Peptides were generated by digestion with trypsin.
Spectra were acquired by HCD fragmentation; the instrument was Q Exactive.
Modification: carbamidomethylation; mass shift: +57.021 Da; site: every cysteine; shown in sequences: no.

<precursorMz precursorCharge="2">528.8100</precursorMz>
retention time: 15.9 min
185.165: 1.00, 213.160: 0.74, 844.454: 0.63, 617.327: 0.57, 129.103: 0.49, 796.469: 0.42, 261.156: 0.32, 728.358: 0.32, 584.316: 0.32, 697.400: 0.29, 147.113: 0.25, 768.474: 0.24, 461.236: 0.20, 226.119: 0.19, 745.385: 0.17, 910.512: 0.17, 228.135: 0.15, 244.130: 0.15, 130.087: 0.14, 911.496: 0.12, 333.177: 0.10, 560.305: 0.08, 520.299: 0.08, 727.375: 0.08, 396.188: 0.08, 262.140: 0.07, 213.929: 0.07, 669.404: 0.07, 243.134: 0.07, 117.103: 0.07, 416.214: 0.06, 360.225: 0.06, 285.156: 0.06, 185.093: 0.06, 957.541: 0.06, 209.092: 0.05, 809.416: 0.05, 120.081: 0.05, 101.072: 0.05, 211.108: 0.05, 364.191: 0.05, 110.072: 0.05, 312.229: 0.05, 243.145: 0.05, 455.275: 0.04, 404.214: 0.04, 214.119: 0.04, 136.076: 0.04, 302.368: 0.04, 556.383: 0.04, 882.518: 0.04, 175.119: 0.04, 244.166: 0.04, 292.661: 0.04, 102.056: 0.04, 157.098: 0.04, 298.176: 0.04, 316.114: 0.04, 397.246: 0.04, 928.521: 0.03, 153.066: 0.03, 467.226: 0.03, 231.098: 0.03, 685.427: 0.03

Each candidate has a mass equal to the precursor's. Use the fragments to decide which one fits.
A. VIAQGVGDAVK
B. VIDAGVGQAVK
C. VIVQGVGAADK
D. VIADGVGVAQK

C
Matches among the b and y ions: 5 for A, 5 for B, 12 for C and 5 for D.

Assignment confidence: near certain
Fragment assignments: 147.113 = y(1); 262.140 = y(2); 333.177 = y(3); 404.214 = y(4); 461.236 = y(5); 560.305 = y(6); 617.327 = y(7); 745.385 = y(8); 844.454 = y(9); 957.541 = y(10); 213.160 = b(2); 312.229 = b(3); 129.103 = y(1)-H2O; 130.087 = y(1)-NH3; 244.130 = y(2)-H2O; 727.375 = y(8)-H2O; 728.358 = y(8)-NH3; 364.191 = y(8)-H2O++; 185.165 = a(2); 520.299 = precursor-NH3++; 157.098 = internal GV; 214.119 = internal GVG; 228.135 = internal VQ; 285.156 = internal VQG; 101.072 = immonium Q